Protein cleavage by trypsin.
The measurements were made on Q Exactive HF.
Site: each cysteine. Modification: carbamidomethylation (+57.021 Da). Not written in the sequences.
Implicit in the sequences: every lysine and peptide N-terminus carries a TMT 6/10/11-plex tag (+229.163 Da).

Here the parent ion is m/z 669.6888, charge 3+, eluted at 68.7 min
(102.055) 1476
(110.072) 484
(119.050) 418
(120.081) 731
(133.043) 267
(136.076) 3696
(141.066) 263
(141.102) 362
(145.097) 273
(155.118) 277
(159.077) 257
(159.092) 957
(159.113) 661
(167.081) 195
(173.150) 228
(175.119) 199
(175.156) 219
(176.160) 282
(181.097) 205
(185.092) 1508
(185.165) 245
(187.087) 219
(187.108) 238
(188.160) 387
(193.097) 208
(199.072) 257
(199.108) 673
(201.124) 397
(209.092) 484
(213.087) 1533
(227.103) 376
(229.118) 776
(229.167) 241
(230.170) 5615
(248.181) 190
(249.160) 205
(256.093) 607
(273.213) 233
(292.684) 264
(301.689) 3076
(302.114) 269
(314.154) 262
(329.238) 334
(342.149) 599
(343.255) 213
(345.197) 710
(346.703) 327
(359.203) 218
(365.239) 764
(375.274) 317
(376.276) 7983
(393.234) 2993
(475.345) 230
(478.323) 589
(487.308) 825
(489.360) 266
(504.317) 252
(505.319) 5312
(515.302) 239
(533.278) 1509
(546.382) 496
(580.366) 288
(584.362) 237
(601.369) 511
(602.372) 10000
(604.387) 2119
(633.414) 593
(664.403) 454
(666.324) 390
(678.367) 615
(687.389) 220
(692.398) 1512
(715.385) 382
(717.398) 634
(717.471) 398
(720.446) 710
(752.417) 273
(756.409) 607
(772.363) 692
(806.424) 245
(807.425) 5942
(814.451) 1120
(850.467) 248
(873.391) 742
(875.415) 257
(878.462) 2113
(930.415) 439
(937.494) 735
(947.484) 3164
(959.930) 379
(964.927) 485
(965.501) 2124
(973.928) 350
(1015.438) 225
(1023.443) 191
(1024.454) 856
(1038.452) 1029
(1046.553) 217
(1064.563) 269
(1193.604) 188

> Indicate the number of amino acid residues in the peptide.
13 residues in total.

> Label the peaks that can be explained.
- y1, 376.276
- y2, 505.319
- y3, 602.372
- y3 2+, 301.689
- y4, 717.398
- y4 2+, 359.203
- y5, 814.451
- b1, 393.234
- b3, 692.398
- b4, 807.425
- b5, 878.462
- b6, 965.501
- b7, 1064.563
- b8, 1193.604
- y2-H2O, 487.308
- y3-H2O, 584.362
- y3-H2O 2+, 292.684
- b6-H2O, 947.484
- b7-H2O, 1046.553
- a1, 365.239
- a2, 478.323
- a3, 664.403
- a5, 850.467
- a6, 937.494
- int(AS-H2O), 141.066
- int(AS), 159.077
- int(SV-CO), 159.113
- int(PD-CO), 185.092
- int(SV), 187.108
- int(EP-CO), 199.108
- int(VE-CO), 201.124
- int(EP-H2O), 209.092
- int(PD), 213.087
- int(EP), 227.103
- int(VE), 229.118
- int(WD), 302.114
- immonium E, 102.055
- immonium Y, 136.076
- immonium W, 159.092
- whole tag, 230.170

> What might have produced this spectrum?
YLWDASVEPDPEK (99%)

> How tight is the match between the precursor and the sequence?
The calculated m/z comes out at 669.6874, for an error of +2.1 ppm.

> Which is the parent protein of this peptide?
NADH dehydrogenase [ubiquinone] 1 beta subcomplex subunit 7 (Ndufb7, Q9CR61), residues 9 to 21.

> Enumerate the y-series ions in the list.
y1, y2, y3, y4 and y5.

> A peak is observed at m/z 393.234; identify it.
The signal at m/z 393.234 corresponds to b1, namely the first residue (Y), charge 1+.